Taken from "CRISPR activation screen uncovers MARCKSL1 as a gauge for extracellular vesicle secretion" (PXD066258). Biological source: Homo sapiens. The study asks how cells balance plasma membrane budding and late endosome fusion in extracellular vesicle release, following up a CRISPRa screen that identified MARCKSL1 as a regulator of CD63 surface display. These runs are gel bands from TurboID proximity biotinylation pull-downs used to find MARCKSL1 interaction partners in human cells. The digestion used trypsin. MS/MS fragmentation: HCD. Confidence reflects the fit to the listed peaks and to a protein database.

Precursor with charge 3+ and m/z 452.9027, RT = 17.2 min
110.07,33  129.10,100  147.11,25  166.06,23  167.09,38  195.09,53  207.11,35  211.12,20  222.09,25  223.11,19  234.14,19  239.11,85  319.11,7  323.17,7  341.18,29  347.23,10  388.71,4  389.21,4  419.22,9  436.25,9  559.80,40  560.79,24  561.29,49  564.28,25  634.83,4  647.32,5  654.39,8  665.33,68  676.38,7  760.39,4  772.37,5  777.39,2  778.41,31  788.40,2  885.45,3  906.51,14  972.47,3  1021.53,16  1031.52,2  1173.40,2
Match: THPDKITGC[Carbamidomethyl]LSK (prob. 0.99)
Mods: carbamidomethylation on C9; Calculated mass: 1355.6867 Da; Explained intensity: 62%; Backbone bonds with an ion: 10 of 11; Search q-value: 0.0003; Species: Homo sapiens; Measured neutral mass: 1355.686 Da; Stretches of unproven order: G8-C9
What each peak is:
- 110.07: immonium H
- 129.10: y1-H2O
- 147.11: y1
- 211.12: a2
- 234.14: y2
- 239.11: b2
- 319.11: int(TGC[Carbamidomethyl])
- 341.18: y9+++
- 347.23: y3
- 419.22: y11+++
- 559.80: y10++
- 564.28: y5
- 647.32: y6-H2O
- 665.33: y6
- 760.39: y7-H2O
- 778.41: y7
- 906.51: y8
- 1021.53: y9